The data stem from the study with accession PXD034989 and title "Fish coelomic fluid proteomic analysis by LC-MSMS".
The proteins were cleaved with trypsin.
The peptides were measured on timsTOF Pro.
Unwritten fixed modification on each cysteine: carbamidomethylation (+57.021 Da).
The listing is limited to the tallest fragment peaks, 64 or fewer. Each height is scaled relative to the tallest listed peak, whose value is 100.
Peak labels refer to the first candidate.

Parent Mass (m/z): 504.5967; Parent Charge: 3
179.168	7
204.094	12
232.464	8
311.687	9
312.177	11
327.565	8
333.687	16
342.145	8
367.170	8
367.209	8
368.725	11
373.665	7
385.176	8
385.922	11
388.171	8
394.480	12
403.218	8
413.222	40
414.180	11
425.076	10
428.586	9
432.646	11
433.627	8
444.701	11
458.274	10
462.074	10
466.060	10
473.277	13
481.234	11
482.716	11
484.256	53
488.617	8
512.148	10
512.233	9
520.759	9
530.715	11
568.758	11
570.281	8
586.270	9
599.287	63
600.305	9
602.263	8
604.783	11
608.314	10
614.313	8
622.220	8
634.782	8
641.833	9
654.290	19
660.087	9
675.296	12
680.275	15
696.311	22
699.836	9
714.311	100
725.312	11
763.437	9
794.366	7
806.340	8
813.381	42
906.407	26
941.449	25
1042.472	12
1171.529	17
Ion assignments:
y2 312.18
y3 413.22
y4 484.26
y5 599.29
y6 714.31
y7 813.38
y8 941.45
y9 1042.47
y10 1171.53
y10^2 586.27
y6-18 696.31
Sequence: LKVETQVDDATHR
Confidence: very strong, 99%
Alternatives: none found
PTMs: none; Chemical formula: C63H106N20O23; Monoisotopic mass: 1510.7740 Da; Mass error: -3.8 ppm; Cleavages seen: 9 of 12; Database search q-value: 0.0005; Protein: Apolipoprotein B-100 (apoba, A0A6P6R9U7); Protein positions: 1569-1581; Neutral mass: 1510.768 Da; Order not shown by the fragments: L1-V3, H12-R13